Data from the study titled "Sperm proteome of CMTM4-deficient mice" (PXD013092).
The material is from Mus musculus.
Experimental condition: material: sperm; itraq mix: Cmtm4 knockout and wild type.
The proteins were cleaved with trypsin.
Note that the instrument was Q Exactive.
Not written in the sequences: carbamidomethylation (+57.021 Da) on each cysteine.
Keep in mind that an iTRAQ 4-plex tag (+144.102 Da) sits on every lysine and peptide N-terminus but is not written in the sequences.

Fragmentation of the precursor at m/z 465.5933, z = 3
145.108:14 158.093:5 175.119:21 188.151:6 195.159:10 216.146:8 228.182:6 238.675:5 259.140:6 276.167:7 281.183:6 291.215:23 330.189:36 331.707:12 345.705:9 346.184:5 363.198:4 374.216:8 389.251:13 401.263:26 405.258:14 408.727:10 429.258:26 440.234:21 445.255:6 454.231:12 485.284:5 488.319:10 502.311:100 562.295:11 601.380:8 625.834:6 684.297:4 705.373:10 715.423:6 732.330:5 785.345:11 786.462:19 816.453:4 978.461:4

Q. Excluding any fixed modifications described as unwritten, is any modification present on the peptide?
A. The answer is no.

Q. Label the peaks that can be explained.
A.
mz,ion
145.108,intact tag
158.093,y1-NH3
175.119,y1
259.140,y2-NH3
276.167,y2
281.183,b3^2
345.705,b4^2
374.216,b5^2
389.251,y3
454.231,b6^2
488.319,y4
705.373,y6
978.461,y9

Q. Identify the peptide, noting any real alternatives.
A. KSGEGCVITR [99%]

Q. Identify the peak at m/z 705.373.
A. The identity of the m/z 705.373 peak is y6: the last 6 residues (GCVITR), charge 1+.

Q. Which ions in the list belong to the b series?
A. b3, b4, b5 and b6.

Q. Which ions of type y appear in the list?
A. y1, y2, y3, y4, y6 and y9.

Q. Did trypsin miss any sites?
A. 1, namely after K1.